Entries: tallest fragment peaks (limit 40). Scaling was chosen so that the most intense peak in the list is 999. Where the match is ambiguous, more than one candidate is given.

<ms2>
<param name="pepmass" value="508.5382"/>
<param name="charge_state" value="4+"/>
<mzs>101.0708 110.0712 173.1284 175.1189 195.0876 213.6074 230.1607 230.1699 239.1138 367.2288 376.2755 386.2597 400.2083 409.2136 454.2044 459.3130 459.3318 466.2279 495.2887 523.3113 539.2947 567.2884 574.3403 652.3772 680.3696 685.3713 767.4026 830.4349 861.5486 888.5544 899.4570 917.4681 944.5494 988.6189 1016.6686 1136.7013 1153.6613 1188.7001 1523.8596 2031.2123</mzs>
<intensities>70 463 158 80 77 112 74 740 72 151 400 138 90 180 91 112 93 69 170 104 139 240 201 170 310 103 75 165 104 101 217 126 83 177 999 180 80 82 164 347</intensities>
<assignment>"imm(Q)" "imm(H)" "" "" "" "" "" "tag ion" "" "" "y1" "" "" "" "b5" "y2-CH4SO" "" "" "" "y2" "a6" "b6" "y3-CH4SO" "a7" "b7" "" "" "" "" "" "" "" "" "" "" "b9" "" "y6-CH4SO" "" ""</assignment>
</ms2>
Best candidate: TGTHGLLVK(tmt)QEDM(ox)K(tmt) (very likely)
PTMs: a TMT 6/10/11-plex tag on K9, oxidation on M13 and a TMT 6/10/11-plex tag on K14
Calculated mass: 2030.1236 Da
Matched intensity: 44%
Cleavages seen: 6 of 13
Protein: Alpha-2-macroglobulin (A2M, P01023)
Location: 508-521
Species: Homo sapiens
Measured neutral mass: 2030.124 Da
Residues the ladder does not order: T1-G5, V8-K9, Q10-D12

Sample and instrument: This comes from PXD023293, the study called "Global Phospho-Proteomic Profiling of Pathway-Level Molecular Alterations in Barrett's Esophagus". organism=Homo sapiens. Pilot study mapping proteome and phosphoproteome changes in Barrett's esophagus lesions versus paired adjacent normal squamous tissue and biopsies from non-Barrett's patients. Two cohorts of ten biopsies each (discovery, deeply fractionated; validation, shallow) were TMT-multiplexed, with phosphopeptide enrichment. Sample details: material: esophageal biopsy; multiplexed: Barrett's esophagus, paired adjacent normal and non-Barrett's control biopsies. Protease used: trypsin. Which instrument? Q Exactive HF-X. The peak lists were processed by MaxQuant, which moves fragments of known charge to their 1+ m/z.